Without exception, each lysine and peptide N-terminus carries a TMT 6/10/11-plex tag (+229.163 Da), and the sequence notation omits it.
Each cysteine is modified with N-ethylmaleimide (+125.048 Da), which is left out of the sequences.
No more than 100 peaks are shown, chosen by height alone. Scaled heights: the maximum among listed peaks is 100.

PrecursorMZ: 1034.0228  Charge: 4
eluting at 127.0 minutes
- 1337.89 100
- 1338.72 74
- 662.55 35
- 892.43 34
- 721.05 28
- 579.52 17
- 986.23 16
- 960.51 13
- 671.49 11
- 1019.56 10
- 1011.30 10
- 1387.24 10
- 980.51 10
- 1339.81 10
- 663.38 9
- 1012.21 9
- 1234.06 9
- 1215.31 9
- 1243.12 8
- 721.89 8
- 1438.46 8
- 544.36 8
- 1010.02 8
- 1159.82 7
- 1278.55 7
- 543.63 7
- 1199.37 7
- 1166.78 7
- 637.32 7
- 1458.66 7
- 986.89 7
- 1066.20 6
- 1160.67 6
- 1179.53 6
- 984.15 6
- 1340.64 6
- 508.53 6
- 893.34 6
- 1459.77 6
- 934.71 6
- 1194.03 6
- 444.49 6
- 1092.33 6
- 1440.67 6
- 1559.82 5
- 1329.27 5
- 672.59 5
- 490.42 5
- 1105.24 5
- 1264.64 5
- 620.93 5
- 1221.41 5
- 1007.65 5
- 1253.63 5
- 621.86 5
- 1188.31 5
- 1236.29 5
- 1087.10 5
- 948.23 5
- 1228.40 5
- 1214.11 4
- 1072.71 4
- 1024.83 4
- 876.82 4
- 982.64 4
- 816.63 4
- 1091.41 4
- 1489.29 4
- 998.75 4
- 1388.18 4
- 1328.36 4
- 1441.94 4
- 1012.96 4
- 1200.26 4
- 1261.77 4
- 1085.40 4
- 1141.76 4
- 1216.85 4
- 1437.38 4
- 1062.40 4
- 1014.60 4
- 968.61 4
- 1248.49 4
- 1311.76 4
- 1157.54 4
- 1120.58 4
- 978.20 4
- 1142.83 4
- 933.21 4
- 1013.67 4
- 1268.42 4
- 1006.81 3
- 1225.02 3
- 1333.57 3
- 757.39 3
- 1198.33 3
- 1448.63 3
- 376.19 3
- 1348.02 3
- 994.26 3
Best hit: MLHFQEAATTVPPMCLLPNSHYEQVMTAFGGK via the M+1 peak
Assignment confidence: favoured
Peak assignments:
376.19 y1
490.42 y3
637.32 y4
1337.89 y21^2+
1387.24 y22^2+
1157.54 b8
579.52 b8^2+
1458.66 b11
1215.31 b29^3+
1234.06 b30^3+
721.05 b11-H2O^2+
892.43 b14^2+ or y21^3+

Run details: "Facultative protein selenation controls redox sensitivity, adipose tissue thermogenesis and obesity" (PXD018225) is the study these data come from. Taxon: Mus musculus. Digestion of the proteins employed trypsin. MS instrument: LTQ Orbitrap Velos | fragmentation: CID. Fragment masses are of low resolution, good to about 0.5 m/z.